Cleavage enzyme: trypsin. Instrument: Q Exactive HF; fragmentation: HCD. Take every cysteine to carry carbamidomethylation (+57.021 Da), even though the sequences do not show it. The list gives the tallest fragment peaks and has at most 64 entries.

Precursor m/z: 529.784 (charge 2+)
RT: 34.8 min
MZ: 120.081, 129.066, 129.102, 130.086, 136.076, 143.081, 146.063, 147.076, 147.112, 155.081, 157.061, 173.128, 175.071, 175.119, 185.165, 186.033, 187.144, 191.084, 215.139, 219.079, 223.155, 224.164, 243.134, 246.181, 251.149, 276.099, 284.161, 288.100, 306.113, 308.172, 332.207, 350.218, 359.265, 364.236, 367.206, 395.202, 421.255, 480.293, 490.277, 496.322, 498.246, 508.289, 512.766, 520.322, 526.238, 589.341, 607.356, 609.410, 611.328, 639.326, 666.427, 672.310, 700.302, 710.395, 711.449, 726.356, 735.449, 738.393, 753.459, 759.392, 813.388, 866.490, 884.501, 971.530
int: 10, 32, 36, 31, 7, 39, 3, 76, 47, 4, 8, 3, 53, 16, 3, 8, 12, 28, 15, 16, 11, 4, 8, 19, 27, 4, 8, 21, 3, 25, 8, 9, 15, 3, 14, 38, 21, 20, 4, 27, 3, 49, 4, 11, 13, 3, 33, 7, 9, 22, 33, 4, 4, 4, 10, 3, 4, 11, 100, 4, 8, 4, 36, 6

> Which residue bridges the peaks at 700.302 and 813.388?
Measured gap 113.086 versus residue mass 113.084: a match to leucine or isoleucine (L/I).

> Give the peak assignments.
147.11: y1, 246.18: y2, 359.27: y3, 496.32: y4, 609.41: y5, 666.43: y6, 753.46: y7, 884.50: y8, 971.53: y9, 175.07: b2, 306.11: b3, 700.30: b7, 813.39: b8, 129.10: y1-H2O, 130.09: y1-NH3, 735.45: y7-H2O, 866.49: y8-H2O, 157.06: b2-H2O, 288.10: b3-H2O, 147.08: a2, 672.31: a7, 191.08: int. SM-CO, 219.08: int. SM, 223.16: int. LH-CO, 251.15: int. LH, 276.10: int. MSG, 308.17: int. GLH, 350.22: int. HLV, 364.24: int. LHL, 395.20: int. SGLH, 421.26: int. GLHL

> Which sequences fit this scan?
#1 SSMSGLHLVK 99%

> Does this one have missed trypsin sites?
None were missed.

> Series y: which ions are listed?
y1, y2, y3, y4, y5, y6, y7, y8 and y9.